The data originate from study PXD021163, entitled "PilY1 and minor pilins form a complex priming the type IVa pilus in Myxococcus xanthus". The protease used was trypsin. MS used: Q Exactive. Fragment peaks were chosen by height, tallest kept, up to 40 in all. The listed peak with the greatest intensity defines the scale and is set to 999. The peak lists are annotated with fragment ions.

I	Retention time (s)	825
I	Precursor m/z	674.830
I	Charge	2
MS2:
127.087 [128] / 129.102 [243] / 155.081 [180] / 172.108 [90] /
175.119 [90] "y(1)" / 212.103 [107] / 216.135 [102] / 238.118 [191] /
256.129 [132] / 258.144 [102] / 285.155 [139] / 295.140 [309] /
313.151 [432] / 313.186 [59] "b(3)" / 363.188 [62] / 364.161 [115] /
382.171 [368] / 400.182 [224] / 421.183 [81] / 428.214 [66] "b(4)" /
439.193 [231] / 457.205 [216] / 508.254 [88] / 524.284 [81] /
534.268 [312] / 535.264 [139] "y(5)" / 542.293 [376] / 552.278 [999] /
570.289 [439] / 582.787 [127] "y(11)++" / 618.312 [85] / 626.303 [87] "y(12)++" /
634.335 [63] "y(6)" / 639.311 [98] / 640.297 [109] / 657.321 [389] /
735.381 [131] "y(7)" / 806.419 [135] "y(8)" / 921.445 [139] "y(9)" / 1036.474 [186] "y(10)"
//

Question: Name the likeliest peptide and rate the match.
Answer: PSKDDATVGTMAR (99%)

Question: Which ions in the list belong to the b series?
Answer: b3 and b4.

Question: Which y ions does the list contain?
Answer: y1, y5, y6, y7, y8, y9, y10, y11 and y12.

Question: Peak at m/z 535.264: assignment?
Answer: m/z 535.264 is assigned as y(5), that is, the last 5 residues (GTMAR), charge 1+.

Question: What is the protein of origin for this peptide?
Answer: Aminotransferase, class I (MXAN_0531, Q1DEX3), residues 12 to 24.